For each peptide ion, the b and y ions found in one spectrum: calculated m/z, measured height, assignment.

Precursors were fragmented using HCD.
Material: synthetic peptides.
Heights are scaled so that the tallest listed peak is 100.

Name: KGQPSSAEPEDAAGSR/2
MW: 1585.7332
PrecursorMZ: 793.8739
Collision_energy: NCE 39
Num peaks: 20
175.119 23 y1
186.124 13 b2
262.151 2 y2
314.182 33 b3
319.172 7 y3
390.210 7 y4
401.688 2 y8++
461.247 96 y5
576.274 20 y6
637.286 2 y13++
656.336 2 b7
705.316 4 y7
802.369 100 y8
931.412 15 y9
1002.449 18 y10
1089.481 18 y11
1126.501 2 b11
1176.513 25 y12
1273.566 76 y13
1458.646 14 y15

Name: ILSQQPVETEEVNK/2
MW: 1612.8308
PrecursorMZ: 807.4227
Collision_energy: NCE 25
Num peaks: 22
147.113 4 y1
227.175 17 b2
261.156 9 y2
314.207 4 b3
360.224 4 y3
442.266 4 b4
489.267 4 y4
522.764 2 y9++
570.325 23 b5
586.793 7 y10++
618.309 4 y5
650.823 5 y11++
694.339 13 y12++
719.357 8 y6
750.881 2 y13++
766.446 2 b7
848.400 8 y7
947.468 5 y8
1044.521 100 y9
1172.579 14 y10
1254.621 2 b11
1387.670 20 y12

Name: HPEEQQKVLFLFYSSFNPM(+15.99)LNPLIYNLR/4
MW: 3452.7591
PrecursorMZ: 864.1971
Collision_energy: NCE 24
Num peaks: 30
175.119 7 y1
235.119 8 b2
402.246 6 y3
444.769 33 y7++
488.746 3 b8++
501.790 11 y8++
545.288 6 b9++
565.309 28 y4
618.822 6 b10++
675.364 17 b11++
678.393 21 y5
680.376 100 y11++
699.014 5 b17+++
731.365 12 b18+++
737.398 11 y12++
748.898 16 b12++
780.377 8 b19+++
791.477 5 y6
830.430 15 b13++
854.448 6 y14++
873.946 8 b14++
888.530 81 y7
917.462 12 b15++
990.996 7 b16++
1002.573 28 y8
1048.018 69 b17++
1115.657 8 y9
1170.062 9 b19++
1283.625 8 b21++
1359.745 8 y11

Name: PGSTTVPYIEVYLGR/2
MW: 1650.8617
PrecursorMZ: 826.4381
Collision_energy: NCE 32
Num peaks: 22
155.081 4 b2
175.119 1 y1
232.140 1 y2
242.114 6 b3
343.161 4 b4
345.224 1 y3
444.209 5 b5
508.288 2 y4
543.277 4 b6
555.303 2 y9++
604.837 1 y10++
607.356 3 y5
640.330 1 b7
736.399 3 y6
849.483 2 y7
1012.546 3 y8
1109.599 100 y9
1208.667 9 y10
1309.715 6 y11
1410.763 2 y12
1497.795 2 y13
1554.816 2 y14

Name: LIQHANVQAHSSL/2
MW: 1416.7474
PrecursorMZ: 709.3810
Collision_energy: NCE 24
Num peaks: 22
110.071 15 immonium H
227.175 20 b2
355.234 28 b3
443.225 34 y4
492.293 20 b4
514.262 29 y5
532.268 21 y10++
556.802 81 b10++
563.330 28 b5
596.297 71 y11++
600.318 100 b11++
642.321 22 y6
643.834 72 b12++
652.839 32 y12++
677.373 13 b6
776.441 18 b7
855.432 18 y8
904.500 22 b8
926.469 34 y9
975.537 34 b9
1063.528 43 y10
1191.587 7 y11

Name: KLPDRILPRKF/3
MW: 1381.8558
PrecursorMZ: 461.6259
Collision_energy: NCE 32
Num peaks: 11
166.086 15 y1
242.186 2 b2
294.181 6 y2
465.306 12 y7++
522.819 1 y8++
545.348 4 b9++
547.335 3 y4
571.346 100 y9++
627.888 32 y10++
660.419 1 y5
773.503 2 y6

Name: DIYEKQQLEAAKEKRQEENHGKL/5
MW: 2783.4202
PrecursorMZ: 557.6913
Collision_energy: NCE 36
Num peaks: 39
132.102 20 y1
227.642 4 y4++
229.118 100 b2
260.197 54 y2
284.664 4 y5++
317.218 45 y3
325.163 13 b5++
389.193 1 b6++
392.182 5 b3
413.558 6 y10+++
453.222 2 b7++
454.277 11 y4
456.572 2 y11+++
499.271 10 y12+++
516.263 1 b13+++
521.224 1 b4
522.950 12 y13+++
546.629 34 y14+++
555.786 3 y9++
568.320 6 y5
589.643 16 y15+++
609.804 1 b10++
619.834 19 y10++
627.338 17 y16+++
645.322 2 b11++
670.024 6 y17+++
684.355 17 y11++
697.363 3 y6
712.710 11 y18+++
748.402 17 y12++
755.408 38 y19+++
777.378 2 b6
783.921 20 y13++
798.423 10 y20+++
819.440 34 y14++
883.961 26 y15++
905.436 3 b7
940.503 11 y16++
1004.532 5 y17++

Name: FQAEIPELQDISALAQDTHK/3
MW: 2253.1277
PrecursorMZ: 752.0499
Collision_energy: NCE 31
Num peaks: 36
147.113 4 y1
276.134 75 b2
284.172 10 y2
347.171 26 b3
350.175 1 y6++
385.219 15 y3
406.717 2 y7++
442.235 4 y8++
476.214 26 b4
485.751 2 y9++
500.246 13 y4
542.293 2 y10++
589.298 17 b5
599.807 2 y11++
628.305 13 y5
663.836 2 y12++
699.342 38 y6
720.378 8 y13++
784.899 1 y14++
812.426 25 y7
815.393 11 b7
833.426 100 y15++
883.463 24 y8
889.968 17 y16++
928.477 3 b8
954.489 3 y17++
970.495 65 y9
990.008 6 y18++
1056.536 1 b9
1083.579 16 y10
1171.563 2 b10
1198.606 24 y11
1326.665 12 y12
1439.749 7 y13
1568.792 3 y14
1665.844 7 y15

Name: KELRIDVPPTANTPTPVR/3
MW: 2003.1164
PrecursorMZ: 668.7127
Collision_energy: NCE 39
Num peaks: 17
175.119 98 y1
274.187 4 y2
371.240 22 y3
378.224 15 b6++
427.758 7 b7++
472.288 5 y4
476.285 18 b8++
569.341 79 y5
575.814 13 y11++
670.388 10 y6
755.441 100 b6
784.431 29 y7
854.509 35 b7
855.468 24 y8
938.518 7 y17++
956.516 16 y9
1053.569 23 y10

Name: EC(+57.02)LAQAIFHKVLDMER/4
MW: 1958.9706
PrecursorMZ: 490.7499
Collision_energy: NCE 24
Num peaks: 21
175.119 2 y1
290.081 4 b2
429.901 2 y10+++
435.202 4 y3
453.580 15 y11+++
496.266 23 y12+++
514.271 23 y8++
519.945 100 y13+++
550.229 9 y4
557.640 68 y14+++
587.805 39 y9++
602.260 3 b5
610.983 10 y15+++
644.348 23 y10++
663.313 4 y5
673.297 8 b6
679.866 59 y11++
743.895 24 y12++
762.381 4 y6
779.414 18 y13++
890.476 4 y7

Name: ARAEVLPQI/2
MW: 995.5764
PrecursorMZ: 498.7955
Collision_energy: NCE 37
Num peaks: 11
132.102 8 y1
228.146 2 b2
260.160 5 y2
299.183 1 b3
320.692 1 b6++
357.213 17 y3
428.225 36 b4
527.294 61 b5
640.378 100 b6
737.430 1 b7
865.489 9 b8

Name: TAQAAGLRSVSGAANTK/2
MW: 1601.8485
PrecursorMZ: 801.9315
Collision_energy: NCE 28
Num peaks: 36
147.113 53 y1
173.092 9 b2
248.160 92 y2
301.151 38 b3
362.203 83 y3
372.188 46 b4
433.241 64 y4
443.225 21 b5
500.246 7 b6
504.278 15 y5
561.299 34 y6
585.815 27 b13++
613.330 8 b7
616.341 18 y13++
621.333 30 b14++
648.331 63 y7
651.860 18 y14++
678.355 26 b15++
715.889 96 y15++
728.879 100 b16++
747.400 8 y8
751.408 23 y16++
769.432 32 b8
834.432 34 y9
856.464 9 b9
955.532 74 b10
990.533 20 y10
1042.564 32 b11
1099.585 8 b12
1160.638 42 y12
1170.623 83 b13
1231.675 24 y13
1241.660 99 b14
1302.712 24 y14
1355.703 75 b15
1456.750 32 b16

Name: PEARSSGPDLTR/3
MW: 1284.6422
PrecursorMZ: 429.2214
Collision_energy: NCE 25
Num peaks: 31
175.119 3 y1
195.129 1 y3++
227.103 7 b2
227.624 1 b4++
271.140 1 b5++
276.167 3 y2
298.140 1 b3
301.169 10 y5++
314.656 2 b6++
329.680 2 y6++
343.167 3 b7++
373.196 1 y7++
389.251 11 y3
391.693 1 b8++
449.207 12 b9++
454.241 1 b4
494.762 2 y9++
504.278 7 y4
505.749 1 b10++
530.281 63 y10++
541.273 1 b5
556.273 1 b11++
594.802 100 y11++
601.330 4 y5
628.305 1 b6
658.352 2 y6
685.326 7 b7
745.384 1 y7
832.416 1 y8
897.406 1 b9
1010.490 1 b10

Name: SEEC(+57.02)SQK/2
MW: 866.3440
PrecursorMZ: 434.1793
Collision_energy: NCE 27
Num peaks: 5
147.113 43 y1
217.082 56 b2
522.234 14 y4
651.277 100 y5
780.319 11 y6